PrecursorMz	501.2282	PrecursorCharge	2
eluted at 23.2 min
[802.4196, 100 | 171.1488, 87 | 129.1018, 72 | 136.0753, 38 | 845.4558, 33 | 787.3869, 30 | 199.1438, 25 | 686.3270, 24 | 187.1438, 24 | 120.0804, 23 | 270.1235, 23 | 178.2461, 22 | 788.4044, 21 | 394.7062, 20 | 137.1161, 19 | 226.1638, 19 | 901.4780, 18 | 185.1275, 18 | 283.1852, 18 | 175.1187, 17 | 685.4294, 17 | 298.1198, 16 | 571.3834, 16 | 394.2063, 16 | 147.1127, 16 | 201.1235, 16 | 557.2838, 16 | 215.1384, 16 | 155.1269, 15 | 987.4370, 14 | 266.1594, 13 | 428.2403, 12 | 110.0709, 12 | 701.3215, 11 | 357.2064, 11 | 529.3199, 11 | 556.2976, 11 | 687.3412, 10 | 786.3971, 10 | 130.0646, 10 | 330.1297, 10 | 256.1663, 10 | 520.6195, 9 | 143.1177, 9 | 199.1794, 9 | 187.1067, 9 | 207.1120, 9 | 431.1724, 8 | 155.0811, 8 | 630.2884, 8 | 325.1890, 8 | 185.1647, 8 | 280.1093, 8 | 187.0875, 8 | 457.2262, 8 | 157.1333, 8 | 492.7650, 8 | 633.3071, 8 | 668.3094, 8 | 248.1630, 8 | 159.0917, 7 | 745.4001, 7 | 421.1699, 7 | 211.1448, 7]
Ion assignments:
155.1269 → y1 +K[Label:13C(6)15N(2)]
226.1638 → y2 +A
357.2064 → y3 +M
428.2403 → y4 +A
557.2838 → y5 +E
686.3270 → y6 +E
137.1161 → y1-H2O
668.3094 → y6-H2O
298.1198 → b2-H2O
159.0917 → Imm-W
Call: EWEEAMAK[Label:13C(6)15N(2)]
Confidence: good, 90%
Backbone bonds with an ion: 6 of 7
Protein match: LIM domain only protein 7 (LMO7, Q8WWI1)
Organism: Homo sapiens

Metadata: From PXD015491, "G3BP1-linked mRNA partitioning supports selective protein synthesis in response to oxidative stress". The biological material was derived from Homo sapiens. The sample: strain: PC-3; material: cells; extract: streptavidin pull-down of APEX-biotinylated proteins; silac mix: light empty-vector APEX control and heavy APEX-G3BP1. Protein digestion was performed with trypsin. Acquisition details: instrument Orbitrap Fusion Lumos, fragmentation HCD.